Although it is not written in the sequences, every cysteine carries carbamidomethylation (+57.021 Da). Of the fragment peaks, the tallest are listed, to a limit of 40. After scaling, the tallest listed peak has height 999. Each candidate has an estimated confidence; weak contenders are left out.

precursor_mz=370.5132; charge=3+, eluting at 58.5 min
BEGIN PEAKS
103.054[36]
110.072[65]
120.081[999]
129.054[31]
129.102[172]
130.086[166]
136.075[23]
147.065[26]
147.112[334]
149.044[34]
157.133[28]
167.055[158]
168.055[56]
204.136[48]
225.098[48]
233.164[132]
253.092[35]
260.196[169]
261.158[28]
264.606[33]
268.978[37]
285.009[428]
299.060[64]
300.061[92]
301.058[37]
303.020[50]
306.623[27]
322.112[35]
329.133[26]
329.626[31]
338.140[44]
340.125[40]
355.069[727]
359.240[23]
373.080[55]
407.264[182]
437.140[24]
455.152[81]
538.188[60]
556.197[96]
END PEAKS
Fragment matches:
y1: 147.112
y2: 260.196
y3: 407.264
y3^2+: 204.136
b3: 340.125
b4: 455.152
b5: 556.197
y1-18: 129.102
y1-17: 130.086
b3-18: 322.112
b4-18: 437.140
b5-18: 538.188
SH internal: 225.098
FL-28 internal: 233.164
HD internal: 253.092
FL internal: 261.158
H immonium: 110.072
F immonium: 120.081
Likeliest peptide: DSHDTFFLK
Assignment confidence: 99%
Competing matches: none found
PTMs: none
Molecular formula: C51H72N12O16
Explained intensity: 57%
Backbone bonds with an ion: 6 of 8
Measured neutral mass: 1108.518 Da
Residues the ladder does not order: D1-H3

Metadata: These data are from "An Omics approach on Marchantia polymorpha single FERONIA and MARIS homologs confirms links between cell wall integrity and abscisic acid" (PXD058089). Derived from Marchantia polymorpha. The study compares Marchantia polymorpha knock-down mutants of the FERONIA homolog (Mpfer-1) and the MARIS homolog (Mpmri-1) with wild-type Tak-1 and Tak-2 by transcriptomics and proteomics. It asks how these cell wall integrity components regulate defense and abscisic acid responses. Conditions of this sample: run type: fraction series; material: thallus with rhizoids; pooled conditions: Tak-1, Tak-2, Mpfer-1, Mpmri-1; extract: strong cation exchange fractionation; fraction: SCX fraction 7. Proteins were cut into peptides with trypsin. Mass spectrometer Q Exactive Plus, fragmentation HCD.